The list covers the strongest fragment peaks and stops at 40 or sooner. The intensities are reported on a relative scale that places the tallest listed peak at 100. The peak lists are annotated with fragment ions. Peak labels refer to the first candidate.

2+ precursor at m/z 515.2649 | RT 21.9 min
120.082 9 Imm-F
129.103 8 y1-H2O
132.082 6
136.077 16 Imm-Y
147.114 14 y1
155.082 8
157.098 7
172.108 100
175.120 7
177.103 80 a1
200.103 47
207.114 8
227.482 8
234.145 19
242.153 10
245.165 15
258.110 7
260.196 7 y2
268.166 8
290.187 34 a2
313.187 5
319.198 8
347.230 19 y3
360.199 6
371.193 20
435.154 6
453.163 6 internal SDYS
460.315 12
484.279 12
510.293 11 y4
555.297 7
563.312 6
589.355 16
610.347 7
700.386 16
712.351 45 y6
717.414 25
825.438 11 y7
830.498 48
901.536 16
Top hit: [+57.0215]-FISDYSLK
Conf.: 90%
Next best: none
PTMs: carbamidomethylation on the N-terminus; Chemical formula: C48H72N10O15; Theoretical neutral mass: 1028.5179 Da; Precursor mass error: -2.5 ppm; Intensity explained: 36%; Cleavages seen: 6 of 7; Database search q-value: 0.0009; Neutral mass: 1028.515 Da

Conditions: Digestion protease: trypsin. Run on Q Exactive HF, fragmented with HCD.